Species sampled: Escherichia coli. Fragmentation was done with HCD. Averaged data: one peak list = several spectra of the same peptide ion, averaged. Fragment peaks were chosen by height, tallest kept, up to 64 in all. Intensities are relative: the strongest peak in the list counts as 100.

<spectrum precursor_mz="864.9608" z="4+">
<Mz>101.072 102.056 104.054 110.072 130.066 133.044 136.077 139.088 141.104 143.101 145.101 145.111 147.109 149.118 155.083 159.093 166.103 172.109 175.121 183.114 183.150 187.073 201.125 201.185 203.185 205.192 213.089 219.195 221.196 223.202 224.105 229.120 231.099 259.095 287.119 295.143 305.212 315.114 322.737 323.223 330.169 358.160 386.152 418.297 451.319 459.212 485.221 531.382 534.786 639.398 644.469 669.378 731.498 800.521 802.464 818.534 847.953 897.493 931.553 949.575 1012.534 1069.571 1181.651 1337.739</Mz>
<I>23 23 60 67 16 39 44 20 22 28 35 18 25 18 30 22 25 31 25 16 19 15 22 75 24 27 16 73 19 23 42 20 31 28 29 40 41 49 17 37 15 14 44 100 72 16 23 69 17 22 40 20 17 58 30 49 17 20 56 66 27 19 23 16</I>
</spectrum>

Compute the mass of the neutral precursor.
Neutral mass: 3455.814 Da; formula: (m/z − 1.00728) × 4.

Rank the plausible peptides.
[iTRAQ8plex]-ILLSSMPGC[Carbamidomethyl]AVTEVEIDGVLHEYSTK[iTRAQ8plex] (secure)

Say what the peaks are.
102.06: imm(E) | 104.05: imm(M) | 110.07: imm(H) | 133.04: imm(C(cam)) | 136.08: imm(Y) | 155.08: int(PG) | 183.11: int(LS-H2O) | 201.13: int(LS) | 213.09: int(TE-H2O) | 229.12: int(EV) | 231.10: int(TE) | 305.21: intact tag | 315.11: int(PGC[Carbamidomethyl]) | 330.17: int(VTE) | 358.16: int(EVE) | 386.15: int(PGC[Carbamidomethyl]A) | 418.30: b1 | 451.32: y1 | 459.21: int(TEVE) | 485.22: int(PGC[Carbamidomethyl]AV) | 531.38: b2 | 534.79: y6^2+ | 639.40: y3 | 644.47: b3 | 669.38: y9^2+ | 731.50: b4 | 800.52: b5-H2O | 802.46: y4 | 818.53: b5 | 847.95: y12^2+ | 897.49: y13^2+ | 931.55: b6-H2O | 949.58: b6 | 1012.53: y15^2+ | 1181.65: y7 | 1337.74: y9

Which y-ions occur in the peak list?
y1, y3, y4, y6, y7, y9, y12, y13 and y15.

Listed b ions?
b1, b2, b3, b4, b5 and b6.